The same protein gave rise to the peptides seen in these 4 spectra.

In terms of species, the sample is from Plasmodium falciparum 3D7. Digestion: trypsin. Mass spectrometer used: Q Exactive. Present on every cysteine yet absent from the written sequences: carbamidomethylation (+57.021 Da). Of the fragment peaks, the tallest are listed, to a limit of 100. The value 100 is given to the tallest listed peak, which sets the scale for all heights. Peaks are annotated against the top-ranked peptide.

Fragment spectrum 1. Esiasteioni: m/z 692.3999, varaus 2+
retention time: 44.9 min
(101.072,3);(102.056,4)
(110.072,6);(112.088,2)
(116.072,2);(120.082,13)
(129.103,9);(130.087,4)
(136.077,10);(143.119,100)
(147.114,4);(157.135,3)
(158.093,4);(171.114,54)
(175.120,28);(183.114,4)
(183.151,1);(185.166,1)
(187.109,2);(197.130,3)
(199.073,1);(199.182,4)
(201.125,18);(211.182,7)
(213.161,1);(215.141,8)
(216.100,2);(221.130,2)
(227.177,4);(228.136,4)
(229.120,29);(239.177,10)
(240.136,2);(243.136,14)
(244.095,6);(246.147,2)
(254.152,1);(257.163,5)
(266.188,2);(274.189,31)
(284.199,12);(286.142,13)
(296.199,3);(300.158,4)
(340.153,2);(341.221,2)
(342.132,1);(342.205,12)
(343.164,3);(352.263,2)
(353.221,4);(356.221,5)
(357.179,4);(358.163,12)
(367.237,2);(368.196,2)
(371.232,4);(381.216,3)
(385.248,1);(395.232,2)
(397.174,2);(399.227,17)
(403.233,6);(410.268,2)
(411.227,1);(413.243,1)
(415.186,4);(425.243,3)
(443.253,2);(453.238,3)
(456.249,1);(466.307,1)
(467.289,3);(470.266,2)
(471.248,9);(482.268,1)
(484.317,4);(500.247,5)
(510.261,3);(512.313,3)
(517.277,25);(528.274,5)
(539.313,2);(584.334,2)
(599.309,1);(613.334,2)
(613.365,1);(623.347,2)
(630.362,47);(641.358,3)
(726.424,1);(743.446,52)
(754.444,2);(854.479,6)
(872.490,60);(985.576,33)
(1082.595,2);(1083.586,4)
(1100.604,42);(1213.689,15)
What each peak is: 143.119 = a2, 872.490 = y7, 171.114 = b2, 743.446 = y6, 630.362 = y5, 1100.604 = y9, 985.576 = y8, 274.189 = y2, 229.120 = int LD, 175.120 = y1, 517.277 = y4, 201.125 = int LD-CO, 399.227 = b4, 1213.689 = y10, 243.136 = int LE, 342.205 = int ILD, 284.199 = b3, 358.163 = int DLE, 471.248 = int LDLE, 215.141 = int LE-CO, 403.233 = y3, 244.095 = int NE, 854.479 = y7-H2O, 257.163 = y2-NH3, 500.247 = y4-NH3, 356.221 = int LEI, 1083.586 = y9-NH3, 484.317 = a5, 228.136 = int IN, 158.093 = y1-NH3, 199.182 = int IL-CO, 357.179 = int INE, 227.177 = int IL, 371.232 = a4, 102.056 = Imm-E, 381.216 = b4-H2O, 641.358 = b6, 343.164 = int NEV, 512.313 = b5, 340.153 = int DLE-H2O, 112.088 = Imm-R-NH3, 216.100 = int NE-CO, 1082.595 = y9-H2O, 341.221 = int IIN, 613.334 = y5-NH3, 470.266 = int EIIN, 623.347 = b6-H2O, 266.188 = b3-H2O, 754.444 = b7, 456.249 = int INEV, 726.424 = y6-NH3
Putative peptide: GILDLEIINEVR
Confidence in the match: 90%

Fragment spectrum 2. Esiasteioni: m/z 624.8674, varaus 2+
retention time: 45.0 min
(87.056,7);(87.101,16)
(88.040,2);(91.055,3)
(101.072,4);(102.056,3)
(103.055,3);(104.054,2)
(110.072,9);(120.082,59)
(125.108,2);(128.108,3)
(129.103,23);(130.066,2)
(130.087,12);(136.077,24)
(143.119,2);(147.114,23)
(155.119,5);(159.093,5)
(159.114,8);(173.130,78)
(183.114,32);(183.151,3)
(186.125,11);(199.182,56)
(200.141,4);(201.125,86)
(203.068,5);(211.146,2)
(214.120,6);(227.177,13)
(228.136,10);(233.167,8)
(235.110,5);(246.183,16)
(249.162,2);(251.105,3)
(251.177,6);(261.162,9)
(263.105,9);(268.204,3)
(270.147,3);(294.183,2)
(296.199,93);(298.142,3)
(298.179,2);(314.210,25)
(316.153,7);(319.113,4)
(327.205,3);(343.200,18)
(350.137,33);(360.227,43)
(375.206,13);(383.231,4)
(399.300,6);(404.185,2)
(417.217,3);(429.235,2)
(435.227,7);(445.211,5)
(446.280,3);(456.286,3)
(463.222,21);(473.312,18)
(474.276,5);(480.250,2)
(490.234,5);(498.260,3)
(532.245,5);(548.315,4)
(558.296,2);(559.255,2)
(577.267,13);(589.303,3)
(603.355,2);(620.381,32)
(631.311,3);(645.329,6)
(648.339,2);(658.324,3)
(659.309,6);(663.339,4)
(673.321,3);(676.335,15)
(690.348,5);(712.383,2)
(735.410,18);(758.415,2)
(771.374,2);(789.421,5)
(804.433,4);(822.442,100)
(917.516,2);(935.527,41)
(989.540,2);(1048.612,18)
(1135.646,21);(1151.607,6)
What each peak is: 822.442 = y7, 296.199 = b3-H2O, 201.125 = b2, 173.130 = a2, 120.082 = Imm-F, 199.182 = int LI-CO, 360.227 = y3, 935.527 = y8, 350.137 = int SDF, 183.114 = b2-H2O, 620.381 = y5, 314.210 = b3, 129.103 = y1-H2O, 147.114 = y1, 1135.646 = y10, 463.222 = int ISDF, 1048.612 = y9, 473.312 = y4, 343.200 = y3-NH3, 735.410 = y6, 246.183 = y2, 227.177 = int LI, 375.206 = int FLN, 130.087 = y1-NH3, 186.125 = int NV-CO, 228.136 = int LN, 263.105 = int DF, 261.162 = int FL, 233.167 = int FL-CO, 316.153 = int ISD, 87.056 = Imm-N, 214.120 = int NV, 235.110 = int DF-CO, 490.234 = int DFLN, 203.068 = int SD, 474.276 = int FLNV, 200.141 = int LN-CO, 804.433 = y7-H2O, 327.205 = int LNV, 456.286 = y4-NH3, 298.142 = int ISD-H2O, 429.235 = int LISD, 917.516 = y8-H2O, 603.355 = y5-NH3, 88.040 = Imm-D, 758.415 = b7-H2O
Putative peptide: ISLISDFLNVK
Confidence in the match: 90%

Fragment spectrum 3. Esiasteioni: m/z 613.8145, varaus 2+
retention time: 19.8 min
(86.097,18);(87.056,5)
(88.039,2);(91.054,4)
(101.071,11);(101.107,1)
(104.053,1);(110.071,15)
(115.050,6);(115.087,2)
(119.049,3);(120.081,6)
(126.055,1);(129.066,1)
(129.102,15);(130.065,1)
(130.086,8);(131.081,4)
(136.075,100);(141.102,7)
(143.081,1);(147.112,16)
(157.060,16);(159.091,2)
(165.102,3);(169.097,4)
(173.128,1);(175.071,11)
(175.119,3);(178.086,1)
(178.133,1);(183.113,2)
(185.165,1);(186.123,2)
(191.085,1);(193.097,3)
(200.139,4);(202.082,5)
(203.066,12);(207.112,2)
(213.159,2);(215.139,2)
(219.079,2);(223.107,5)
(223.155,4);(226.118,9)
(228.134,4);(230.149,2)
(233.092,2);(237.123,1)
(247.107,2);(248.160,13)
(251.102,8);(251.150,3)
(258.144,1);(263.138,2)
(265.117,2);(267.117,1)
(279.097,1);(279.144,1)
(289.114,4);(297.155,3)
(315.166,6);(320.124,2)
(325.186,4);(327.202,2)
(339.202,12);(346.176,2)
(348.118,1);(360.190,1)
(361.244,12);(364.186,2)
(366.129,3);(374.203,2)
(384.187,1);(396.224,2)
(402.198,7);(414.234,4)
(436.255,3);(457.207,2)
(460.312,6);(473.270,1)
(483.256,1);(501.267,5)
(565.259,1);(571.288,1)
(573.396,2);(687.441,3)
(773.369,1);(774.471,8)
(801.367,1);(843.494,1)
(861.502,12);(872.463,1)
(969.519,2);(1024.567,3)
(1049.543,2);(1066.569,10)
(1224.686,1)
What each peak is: 136.075 = Imm-Y, 86.097 = Imm-L/I, 147.112 = y1, 129.102 = y1-H2O, 248.160 = y2, 203.066 = b2, 861.502 = y8, 361.244 = y3, 175.071 = a2, 774.471 = y7, 130.086 = y1-NH3, 251.102 = int YS, 402.198 = int SSNL, 460.312 = y4, 315.166 = int SNL, 223.107 = int YS-CO, 87.056 = Imm-N, 202.082 = int SN, 228.134 = int NL, 200.139 = int NL-CO, 414.234 = int SNLV, 289.114 = int SSN, 1024.567 = y9, 366.129 = b3, 297.155 = int SNL-H2O, 687.441 = y6, 327.202 = int NLV, 215.139 = int IT, 230.149 = y2-H2O, 573.396 = y5, 213.159 = int LV, 233.092 = int YS-H2O, 88.039 = Imm-D, 279.097 = int DY, 348.118 = b3-H2O, 185.165 = int LV-CO, 843.494 = y8-H2O, 101.107 = Imm-K
Putative peptide: SDYSSNLVITK
Confidence in the match: 99%

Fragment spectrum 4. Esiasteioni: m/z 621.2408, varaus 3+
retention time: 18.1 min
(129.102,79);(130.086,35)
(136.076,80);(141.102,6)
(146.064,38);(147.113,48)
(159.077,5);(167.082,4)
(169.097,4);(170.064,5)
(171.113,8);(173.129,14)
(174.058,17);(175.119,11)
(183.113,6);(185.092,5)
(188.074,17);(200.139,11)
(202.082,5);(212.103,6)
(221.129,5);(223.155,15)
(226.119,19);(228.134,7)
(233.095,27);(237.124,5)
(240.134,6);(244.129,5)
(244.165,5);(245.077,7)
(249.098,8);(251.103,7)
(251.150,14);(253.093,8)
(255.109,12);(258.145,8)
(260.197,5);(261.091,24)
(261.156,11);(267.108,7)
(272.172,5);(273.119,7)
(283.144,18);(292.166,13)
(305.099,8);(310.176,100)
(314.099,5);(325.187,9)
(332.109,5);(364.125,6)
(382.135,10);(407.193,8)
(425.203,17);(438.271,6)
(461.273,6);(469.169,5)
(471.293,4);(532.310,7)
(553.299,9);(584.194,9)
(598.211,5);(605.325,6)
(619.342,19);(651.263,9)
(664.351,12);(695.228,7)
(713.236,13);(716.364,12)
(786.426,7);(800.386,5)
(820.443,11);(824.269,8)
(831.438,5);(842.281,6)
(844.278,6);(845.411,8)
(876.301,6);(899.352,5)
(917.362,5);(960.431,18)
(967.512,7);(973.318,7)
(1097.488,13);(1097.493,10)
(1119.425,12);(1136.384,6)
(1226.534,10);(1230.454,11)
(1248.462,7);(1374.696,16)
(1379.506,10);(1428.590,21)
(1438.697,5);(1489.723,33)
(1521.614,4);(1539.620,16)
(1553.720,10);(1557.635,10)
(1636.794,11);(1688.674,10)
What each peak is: 310.176 = y2, 136.076 = Imm-Y, 129.102 = y1-H2O, 147.113 = y1, 146.064 = a1, 130.086 = y1-NH3, 1428.590 = y11, 960.431 = y7, 174.058 = b1, 425.203 = y3, 1539.620 = y12-H2O, 1097.488 = y8, 292.166 = y2-H2O, 716.364 = y5, 1688.674 = y13, 1557.635 = y12, 382.135 = int DEH, 1226.534 = y9, 553.299 = y4, 305.099 = b2, 407.193 = y3-H2O, 845.411 = y6, 364.125 = int DEH-H2O, 469.169 = int SDEH, 314.099 = int ESD-H2O, 332.109 = int ESD
Putative peptide: [Acetyl]-MMESDEHDEYKDYK
Confidence in the match: 90%

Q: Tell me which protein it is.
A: Mediator of RNA polymerase II transcription subunit 14 (PF3D7_0709300, Q8IBZ6).